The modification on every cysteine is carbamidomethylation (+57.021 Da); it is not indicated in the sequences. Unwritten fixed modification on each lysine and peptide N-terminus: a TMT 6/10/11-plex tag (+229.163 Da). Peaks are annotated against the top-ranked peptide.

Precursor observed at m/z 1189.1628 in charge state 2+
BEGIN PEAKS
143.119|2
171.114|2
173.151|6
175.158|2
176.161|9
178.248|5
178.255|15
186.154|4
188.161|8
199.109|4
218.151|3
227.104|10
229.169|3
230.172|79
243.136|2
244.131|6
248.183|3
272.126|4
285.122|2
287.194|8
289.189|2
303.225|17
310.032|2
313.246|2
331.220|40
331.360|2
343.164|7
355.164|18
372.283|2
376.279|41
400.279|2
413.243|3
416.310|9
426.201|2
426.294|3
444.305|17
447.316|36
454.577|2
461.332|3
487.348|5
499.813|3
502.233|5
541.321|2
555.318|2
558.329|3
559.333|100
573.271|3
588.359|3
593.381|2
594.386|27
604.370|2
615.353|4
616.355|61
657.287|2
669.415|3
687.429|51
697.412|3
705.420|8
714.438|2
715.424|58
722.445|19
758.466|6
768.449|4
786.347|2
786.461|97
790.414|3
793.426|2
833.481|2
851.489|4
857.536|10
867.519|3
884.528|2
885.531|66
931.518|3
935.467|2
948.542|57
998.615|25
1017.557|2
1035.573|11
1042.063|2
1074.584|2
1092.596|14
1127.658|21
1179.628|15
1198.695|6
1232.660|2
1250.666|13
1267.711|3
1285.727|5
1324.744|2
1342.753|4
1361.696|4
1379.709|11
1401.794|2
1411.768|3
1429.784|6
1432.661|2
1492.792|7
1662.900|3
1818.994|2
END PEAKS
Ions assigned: 376.279 [y1 +K]; 447.316 [y2 +A]; 594.386 [y3 +F]; 722.445 [y4 +Q]; 851.489 [y5 +E]; 948.542 [y6 +P]; 1035.573 [y7 +S]; 1092.596 [y8 +G]; 1179.628 [y9 +S]; 1250.666 [y10 +A]; 1379.709 [y11 +E]; 1492.792 [y12 +I]; 1662.900 [y14 +AV]; 1818.994 [y16 +GV]; 331.220 [b1 +T]; 444.305 [b2 +I]; 559.333 [b3 +D]; 616.355 [b4 +G]; 715.424 [b5 +V]; 786.461 [b6 +A]; 885.531 [b7 +V]; 998.615 [b8 +I]; 1127.658 [b9 +E]; 1198.695 [b10 +A]; 1285.727 [b11 +S]; 1342.753 [b12 +G]; 1429.784 [b13 +S]; 705.420 [y4-NH3]; 833.481 [y5-H2O]; 931.518 [y6-NH3]; 1017.557 [y7-H2O]; 1074.584 [y8-H2O]; 1232.660 [y10-H2O]; 1361.696 [y11-H2O]; 426.294 [b2-H2O]; 541.321 [b3-H2O]; 697.412 [b5-H2O]; 768.449 [b6-H2O]; 867.519 [b7-H2O]; 1267.711 [b11-H2O]; 1324.744 [b12-H2O]; 1411.768 [b13-H2O]; 303.225 [a1]; 416.310 [a2]; 588.359 [a4]; 687.429 [a5]; 758.466 [a6]; 857.536 [a7]; 1401.794 [a13]; 143.119 [VA-CO internal]; 171.114 [VA internal]; 199.109 [PE-CO internal]; 227.104 [PE internal]; 243.136 [IE internal]; 272.126 [DGV internal]; 343.164 [DGVA internal]; 355.164 [PEQ internal]; 413.243 [AVIE internal]; 502.233 [PEQF internal]; 573.271 [PEQFA internal]; 230.172 [cleaved tag]
Putative peptide: TIDGVAVIEASGSPEQFAK (99%)
Modified residues: only the fixed ones; Calculated mass: 2376.2942 Da; Precursor mass error: +7.1 ppm; Share of listed intensity explained: 89%; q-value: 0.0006; Protein's organism: Desulfitobacterium hafniense; Precursor neutral mass: 2376.311 Da; Peptide ends: one end was not made by the enzyme; Order taken from the database: none

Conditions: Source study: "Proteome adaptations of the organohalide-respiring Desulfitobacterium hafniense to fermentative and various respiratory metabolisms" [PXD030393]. This sample is of Desulfitobacterium hafniense DCB-2 origin. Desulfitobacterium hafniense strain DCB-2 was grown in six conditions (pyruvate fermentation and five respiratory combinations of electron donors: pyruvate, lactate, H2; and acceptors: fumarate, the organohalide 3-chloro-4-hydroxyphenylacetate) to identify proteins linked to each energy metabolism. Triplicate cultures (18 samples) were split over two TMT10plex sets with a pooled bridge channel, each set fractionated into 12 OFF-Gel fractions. Recorded for this sample: strain: DCB-2; material: cells; extract: OFF-Gel peptide fraction; fraction: 01. Proteins were proteolysed with trypsin. The instrument in this experiment was Orbitrap Fusion Lumos; ions were fragmented by HCD.